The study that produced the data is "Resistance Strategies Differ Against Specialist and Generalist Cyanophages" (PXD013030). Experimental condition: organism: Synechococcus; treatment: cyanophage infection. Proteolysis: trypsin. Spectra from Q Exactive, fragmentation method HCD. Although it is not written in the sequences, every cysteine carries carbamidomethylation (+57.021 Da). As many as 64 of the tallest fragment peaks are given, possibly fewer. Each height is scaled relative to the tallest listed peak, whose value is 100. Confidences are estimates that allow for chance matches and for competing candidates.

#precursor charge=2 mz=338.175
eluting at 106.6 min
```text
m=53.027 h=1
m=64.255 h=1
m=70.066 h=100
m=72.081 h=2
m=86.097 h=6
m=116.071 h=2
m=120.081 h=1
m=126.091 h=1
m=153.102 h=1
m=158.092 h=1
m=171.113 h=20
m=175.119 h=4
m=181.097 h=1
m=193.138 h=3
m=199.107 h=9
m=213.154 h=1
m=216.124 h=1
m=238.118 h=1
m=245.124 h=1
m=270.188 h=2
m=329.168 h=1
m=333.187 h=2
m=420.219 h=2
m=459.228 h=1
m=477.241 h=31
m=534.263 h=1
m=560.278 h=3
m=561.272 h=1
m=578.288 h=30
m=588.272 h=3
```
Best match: PTGSASR
Probability correct: 99%
Calculated monoisotopic mass: 674.3348 Da
Explained intensity: 88%
Bonds covered: 5 of 6
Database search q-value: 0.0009
Neutral mass: 674.335 Da
Stretches of unproven order: A5-S6
Assigned peaks: 70.066 = P immonium, 477.241 = y5, 578.288 = y6, 171.113 = a2, 199.107 = b2, 175.119 = y1, 560.278 = y6-H2O, 420.219 = y4, 333.187 = y3, 245.124 = y2-NH3, 329.168 = p-H2O 2+, 459.228 = y5-H2O, 238.118 = b3-H2O, 158.092 = y1-NH3, 181.097 = b2-H2O